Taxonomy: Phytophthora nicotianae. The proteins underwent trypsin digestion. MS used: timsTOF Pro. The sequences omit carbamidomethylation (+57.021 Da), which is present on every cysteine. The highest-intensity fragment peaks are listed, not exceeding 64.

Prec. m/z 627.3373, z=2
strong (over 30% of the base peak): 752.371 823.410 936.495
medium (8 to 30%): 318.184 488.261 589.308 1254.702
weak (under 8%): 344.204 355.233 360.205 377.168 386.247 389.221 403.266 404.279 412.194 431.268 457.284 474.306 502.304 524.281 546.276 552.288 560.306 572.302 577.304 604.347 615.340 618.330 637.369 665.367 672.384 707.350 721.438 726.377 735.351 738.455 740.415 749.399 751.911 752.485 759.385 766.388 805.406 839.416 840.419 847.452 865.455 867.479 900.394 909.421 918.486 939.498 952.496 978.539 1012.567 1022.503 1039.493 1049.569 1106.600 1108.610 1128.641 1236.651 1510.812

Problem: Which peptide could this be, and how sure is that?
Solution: FGLLAYTQQGR
Estimated confidence: high, 99%
Lower-ranked matches: nothing close

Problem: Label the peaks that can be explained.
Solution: 318.184 = b3; 355.233 = int GLLA; 360.205 = y3; 431.268 = b4; 474.306 = a5; 488.261 = y4; 502.304 = b5; 589.308 = y5; 618.330 = precursor-H2O^2+; 665.367 = b6; 735.351 = y6-NH3; 752.371 = y6; 805.406 = y7-H2O; 823.410 = y7; 918.486 = y8-H2O; 936.495 = y8; 1049.569 = y9; 1106.600 = y10

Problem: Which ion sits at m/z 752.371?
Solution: It is y6 at m/z 752.371: the last 6 residues (YTQQGR), charge 1+.

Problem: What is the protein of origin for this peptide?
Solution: Valine--tRNA ligase, mitochondrial (L914_14613, W2MSA0), residues 733 to 743; number of other genes with the same peptide: 4.

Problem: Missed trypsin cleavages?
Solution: Missed sites: 0.